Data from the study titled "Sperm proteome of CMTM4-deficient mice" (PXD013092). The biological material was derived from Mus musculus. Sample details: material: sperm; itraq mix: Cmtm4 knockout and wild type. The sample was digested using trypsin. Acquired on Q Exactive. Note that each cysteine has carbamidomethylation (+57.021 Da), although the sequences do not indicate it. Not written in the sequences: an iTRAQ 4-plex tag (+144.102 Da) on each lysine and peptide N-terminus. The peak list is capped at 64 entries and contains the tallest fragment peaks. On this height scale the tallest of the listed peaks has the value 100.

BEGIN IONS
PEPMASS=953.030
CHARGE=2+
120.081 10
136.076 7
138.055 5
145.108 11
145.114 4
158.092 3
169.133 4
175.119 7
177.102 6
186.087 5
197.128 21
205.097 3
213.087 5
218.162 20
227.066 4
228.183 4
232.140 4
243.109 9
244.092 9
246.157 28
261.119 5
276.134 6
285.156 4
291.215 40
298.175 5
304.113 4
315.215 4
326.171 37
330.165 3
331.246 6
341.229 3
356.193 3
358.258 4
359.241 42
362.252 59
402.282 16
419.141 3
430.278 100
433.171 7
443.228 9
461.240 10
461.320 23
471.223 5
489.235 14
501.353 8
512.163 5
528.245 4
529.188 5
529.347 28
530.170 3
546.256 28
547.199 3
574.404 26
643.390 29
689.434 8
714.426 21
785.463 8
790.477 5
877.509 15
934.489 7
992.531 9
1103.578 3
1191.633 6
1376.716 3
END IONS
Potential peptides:
#1 TLAVNAAQDSTDLVAK (0.99)
Mods: only the fixed ones | Molecular formula: C76[13C]6H141N21[15N]2O28 | Share of listed intensity explained: 69% | Cleavages seen: 15 of 15 | Protein's organism: Mus musculus
Explained peaks: 291.215 y_1, 362.252 y_2, 461.320 y_3, 574.404 y_4, 689.434 y_5, 790.477 y_6, 877.509 y_7, 992.531 y_8, 1191.633 y_10, 1376.716 y_12, 246.157 b_1, 359.241 b_2, 430.278 b_3, 529.347 b_4, 643.390 b_5, 714.426 b_6, 785.463 b_7, 1103.578 y_9-NH3, 341.229 b_2-H2O, 218.162 a_1, 331.246 a_2, 402.282 a_3, 501.353 a_4, 158.092 internal NA-CO, 186.087 internal NA, 244.092 internal QD, 285.156 internal AVN, 304.113 internal DST, 330.165 internal TDL, 356.193 internal AVNA, 419.141 internal DSTD, 145.108 whole tag